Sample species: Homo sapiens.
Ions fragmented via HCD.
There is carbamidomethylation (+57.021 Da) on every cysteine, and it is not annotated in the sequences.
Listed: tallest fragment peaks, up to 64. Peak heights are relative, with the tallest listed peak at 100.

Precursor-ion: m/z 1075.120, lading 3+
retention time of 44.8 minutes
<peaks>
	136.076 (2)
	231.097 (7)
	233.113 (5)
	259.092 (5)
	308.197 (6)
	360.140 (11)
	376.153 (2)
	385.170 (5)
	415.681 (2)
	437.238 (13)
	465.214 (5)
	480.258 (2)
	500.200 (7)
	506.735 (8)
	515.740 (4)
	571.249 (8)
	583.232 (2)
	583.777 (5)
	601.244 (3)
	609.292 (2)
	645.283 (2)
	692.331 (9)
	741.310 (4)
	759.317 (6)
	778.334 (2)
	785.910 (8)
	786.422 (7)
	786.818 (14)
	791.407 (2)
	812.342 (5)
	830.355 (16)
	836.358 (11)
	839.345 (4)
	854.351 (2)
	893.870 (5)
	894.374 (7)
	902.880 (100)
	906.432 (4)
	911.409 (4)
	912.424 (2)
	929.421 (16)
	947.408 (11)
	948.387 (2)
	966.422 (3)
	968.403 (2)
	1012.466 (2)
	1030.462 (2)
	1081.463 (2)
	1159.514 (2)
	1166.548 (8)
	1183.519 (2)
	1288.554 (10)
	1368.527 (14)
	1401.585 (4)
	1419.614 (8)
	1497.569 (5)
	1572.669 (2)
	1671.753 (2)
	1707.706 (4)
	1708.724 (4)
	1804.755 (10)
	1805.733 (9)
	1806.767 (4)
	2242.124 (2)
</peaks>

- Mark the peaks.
  y2 233.11; y6 778.33; y8 966.42; y12 1368.53; y13 1497.57; y15 1707.71; y15 2+ 854.35; y16 1804.76; y16 2+ 902.88; y17 2+ 968.40; b4 385.17; b5 500.20; b6 601.24; b8 759.32; b9 830.36; b10 929.42; b11 1030.46; b12 1159.51; b13 1288.55; y16-H2O 2+ 893.87; y16-NH3 2+ 894.37; b6-H2O 583.23; b8-H2O 741.31; b9-H2O 812.34; b10-H2O 911.41; b11-H2O 1012.47; b14-H2O 1401.59; int. TE 231.10; int. EE 259.09; int. PPL 308.20; int. TEE 360.14; int. PPLE 437.24; int. PPLEGD 609.29

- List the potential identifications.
  PTADDTSAAVTEEMPPLEGDDDTSRMEEVD
Certainty: 0.99
Not ruled out: n/a

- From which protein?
  Heat shock protein HSP 90-alpha (HSP90AA1, P07900), residues 703 to 732.

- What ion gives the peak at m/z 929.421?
  Ion b10 is the peak at m/z 929.421: the first 10 residues (PTADDTSAAV), charge 1+.

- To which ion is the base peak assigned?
  It is y16 2+ at m/z 902.880: the last 16 residues (PPLEGDDDTSRMEEVD), charge 2+.

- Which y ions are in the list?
  y2, y6, y8, y12, y13, y15, y16 and y17.